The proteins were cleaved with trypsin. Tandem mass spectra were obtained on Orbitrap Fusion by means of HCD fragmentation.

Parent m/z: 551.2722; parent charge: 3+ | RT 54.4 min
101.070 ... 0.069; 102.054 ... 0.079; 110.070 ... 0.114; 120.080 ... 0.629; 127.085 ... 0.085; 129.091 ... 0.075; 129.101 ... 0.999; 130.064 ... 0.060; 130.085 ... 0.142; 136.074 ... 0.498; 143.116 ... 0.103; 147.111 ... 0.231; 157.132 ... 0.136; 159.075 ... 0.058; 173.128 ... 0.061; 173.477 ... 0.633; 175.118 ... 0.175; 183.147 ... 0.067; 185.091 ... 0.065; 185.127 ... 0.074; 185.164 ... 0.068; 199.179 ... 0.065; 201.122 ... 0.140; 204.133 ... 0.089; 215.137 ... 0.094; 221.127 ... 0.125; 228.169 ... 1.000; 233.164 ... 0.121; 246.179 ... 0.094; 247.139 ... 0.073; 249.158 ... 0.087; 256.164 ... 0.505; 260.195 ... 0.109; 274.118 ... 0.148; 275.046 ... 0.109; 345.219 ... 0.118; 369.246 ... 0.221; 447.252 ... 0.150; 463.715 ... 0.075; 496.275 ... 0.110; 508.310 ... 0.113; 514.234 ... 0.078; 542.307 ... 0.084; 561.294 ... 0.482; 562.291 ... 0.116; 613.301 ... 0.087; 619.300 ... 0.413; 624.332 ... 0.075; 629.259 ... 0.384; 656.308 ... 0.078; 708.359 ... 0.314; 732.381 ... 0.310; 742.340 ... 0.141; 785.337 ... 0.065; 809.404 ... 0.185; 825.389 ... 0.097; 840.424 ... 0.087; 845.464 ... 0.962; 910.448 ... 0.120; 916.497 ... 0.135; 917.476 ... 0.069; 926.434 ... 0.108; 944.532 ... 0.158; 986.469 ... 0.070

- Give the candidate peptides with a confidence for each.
  DRNQDLTTFSEVAR (high)

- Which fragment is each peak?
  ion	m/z
imm Q	101.070
imm E	102.054
imm F	120.080
y1	175.118
y3	345.219
b8-H2O 2+	463.715
b4	514.234
y5	561.294
b5	629.259
y6	708.359
b6	742.340
y7	809.404
b7-H2O	825.389
y8	910.448
b8-H2O	926.434

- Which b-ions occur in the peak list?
  b4, b5 and b6.

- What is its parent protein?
  Plakophilin-3 (H4Q32_001537, A0ABQ8MIE4), residues 551 to 564 (not unique: other genes encoding it, 1).

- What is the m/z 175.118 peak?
  Peak m/z 175.118 -> y1: the last residue (R), charge 1+.

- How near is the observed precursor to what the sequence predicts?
  Calculated m/z 551.2727 implies an error of -0.8 ppm.